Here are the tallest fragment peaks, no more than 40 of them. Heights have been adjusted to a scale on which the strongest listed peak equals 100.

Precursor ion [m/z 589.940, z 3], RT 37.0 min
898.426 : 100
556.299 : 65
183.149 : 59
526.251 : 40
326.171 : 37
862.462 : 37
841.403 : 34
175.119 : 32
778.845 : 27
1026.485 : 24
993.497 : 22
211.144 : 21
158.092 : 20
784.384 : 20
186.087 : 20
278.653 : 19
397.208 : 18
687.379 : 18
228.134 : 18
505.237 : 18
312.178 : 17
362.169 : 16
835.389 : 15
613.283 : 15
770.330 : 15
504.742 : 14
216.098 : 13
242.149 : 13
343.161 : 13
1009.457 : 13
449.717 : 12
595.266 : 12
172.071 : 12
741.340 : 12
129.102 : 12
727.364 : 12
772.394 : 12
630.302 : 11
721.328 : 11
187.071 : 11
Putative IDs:
* PLDAESQQGGGGNPFHR via the M+1 peak, probable, 90%
Modified residues: none | Cleavages seen: 14 of 16 | Protein: DnaJ homolog subfamily C member 3 (DNAJC3, Q13217) | Protein positions: 464-480 | Measured neutral mass: 1766.798 Da (M+1 peak) | Stretches of unproven order: G12-N13, P14-F15
Peak assignments:
y1-NH3 158.09
int(GN) 172.07
y1 175.12
a2 183.15
int(QG) 186.09
int(DA) 187.07
b2 211.14
int(SQ) 216.10
y4++ 278.65
y2 312.18
b3 326.17
b4 397.21
y9++ 449.72
y10-NH3++ 505.24
b5 526.25
y4 556.30
b6-H2O 595.27
b6 613.28
y14++ 721.33
y6 727.36
b7 741.34
y15-NH3++ 770.33
y15++ 778.85
y7 784.38
y16++ 835.39
y8 841.40
y9 898.43
y10-NH3 1009.46
y10 1026.49

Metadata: The sample derives from Homo sapiens. Fragmentation method: HCD.